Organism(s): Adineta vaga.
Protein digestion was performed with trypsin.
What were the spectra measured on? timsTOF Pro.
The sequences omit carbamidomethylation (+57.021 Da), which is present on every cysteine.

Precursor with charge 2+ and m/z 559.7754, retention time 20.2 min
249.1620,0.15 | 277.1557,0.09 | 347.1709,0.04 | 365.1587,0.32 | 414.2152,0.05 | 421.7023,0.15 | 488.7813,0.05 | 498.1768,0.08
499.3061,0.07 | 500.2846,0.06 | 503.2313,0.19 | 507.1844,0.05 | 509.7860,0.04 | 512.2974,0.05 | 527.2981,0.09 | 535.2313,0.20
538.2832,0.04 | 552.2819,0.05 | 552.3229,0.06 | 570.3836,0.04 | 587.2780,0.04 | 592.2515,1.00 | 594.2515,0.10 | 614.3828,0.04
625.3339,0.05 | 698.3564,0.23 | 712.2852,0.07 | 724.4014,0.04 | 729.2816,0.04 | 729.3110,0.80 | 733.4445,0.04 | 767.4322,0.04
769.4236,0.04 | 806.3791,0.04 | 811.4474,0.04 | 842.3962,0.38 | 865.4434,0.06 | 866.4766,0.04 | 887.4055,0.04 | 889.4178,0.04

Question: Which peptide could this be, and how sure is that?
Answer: LYLHGGMDGR
Chance of being right: 99%

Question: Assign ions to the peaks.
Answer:
- 347.1709: y3
- 535.2313: y5
- 592.2515: y6
- 729.3110: y7
- 365.1587: y7(2+)
- 842.3962: y8
- 421.7023: y8(2+)
- 503.2313: y9(2+)
- 277.1557: b2
- 527.2981: b4
- 887.4055: b8
- 712.2852: y7-17
- 249.1620: a2
- 499.3061: a4
- 414.2152: YLH internal

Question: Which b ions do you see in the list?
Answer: b2, b4 and b8.

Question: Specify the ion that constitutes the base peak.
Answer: m/z 592.2515 is assigned as y6, that is, the last 6 residues (GGMDGR), charge 1+.